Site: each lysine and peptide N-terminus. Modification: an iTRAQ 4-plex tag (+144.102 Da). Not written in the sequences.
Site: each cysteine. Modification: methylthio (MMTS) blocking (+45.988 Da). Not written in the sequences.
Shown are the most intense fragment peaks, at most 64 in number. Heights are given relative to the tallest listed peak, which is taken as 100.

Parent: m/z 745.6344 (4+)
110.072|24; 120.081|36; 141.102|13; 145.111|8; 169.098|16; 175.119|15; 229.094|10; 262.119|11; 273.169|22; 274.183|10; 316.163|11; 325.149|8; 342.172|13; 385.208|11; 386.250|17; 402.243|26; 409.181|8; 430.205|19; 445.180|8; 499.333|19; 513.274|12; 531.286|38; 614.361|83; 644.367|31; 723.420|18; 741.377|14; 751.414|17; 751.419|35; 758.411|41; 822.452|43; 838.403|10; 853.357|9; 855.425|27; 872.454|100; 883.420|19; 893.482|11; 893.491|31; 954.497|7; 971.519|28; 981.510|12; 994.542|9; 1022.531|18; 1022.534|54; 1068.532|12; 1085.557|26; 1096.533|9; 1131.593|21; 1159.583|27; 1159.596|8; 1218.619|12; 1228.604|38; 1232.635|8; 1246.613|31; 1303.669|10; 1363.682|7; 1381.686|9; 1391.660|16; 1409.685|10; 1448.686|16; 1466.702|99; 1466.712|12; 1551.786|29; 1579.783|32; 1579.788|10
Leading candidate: QLLDHAAEHSYGIPAFNVNNLEQVR (almost certain)
Elemental formula: C129[13C]3H203N38[15N]O40 | Error: -1.2 ppm | Share of listed intensity explained: 79% | Observed mass: 2978.508 Da | Order not fixed by the main ion series: none
Peak annotations: 175.12 y1; 274.18 y2; 402.24 y3; 531.29 y4; 644.37 y5; 758.41 y6; 872.45 y7; 971.52 y8; 1085.56 y9; 1232.64 y10; 1303.67 y11; 273.17 b1; 386.25 b2; 499.33 b3; 614.36 b4; 751.42 b5; 822.45 b6; 893.49 b7; 1022.53 b8; 1159.60 b9; 1246.61 b10; 1409.69 b11; 1466.71 b12; 1579.79 b13; 741.38 b19+++; 513.27 y4-H2O; 855.43 y7-NH3; 954.50 y8-NH3; 1068.53 y9-NH3; 1228.60 b10-H2O; 1391.66 b11-H2O; 1448.69 b12-H2O; 1159.58 b20-H2O++; 723.42 a5; 994.54 a8; 1131.59 a9; 1381.69 a11; 1551.79 a13; 141.10 internal PA-CO; 169.10 internal PA; 229.09 internal NN; 262.12 internal FN; 316.16 internal PAF; 409.18 internal HAAE; 430.21 internal PAFN; 445.18 internal HSYG; 110.07 immonium H; 120.08 immonium F

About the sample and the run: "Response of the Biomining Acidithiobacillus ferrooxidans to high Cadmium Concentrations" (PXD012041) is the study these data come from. Sampled organism(s): Acidithiobacillus ferrooxidans ATCC 53993. Conditions of this sample: strain: ATCC 53993; material: cells; itraq mix: control (114), adapted to 100 mM CdSO4 (115), 60 min shock in 75 mM CdSO4 (116). Protease: trypsin. The instrument in this experiment was TripleTOF 5600.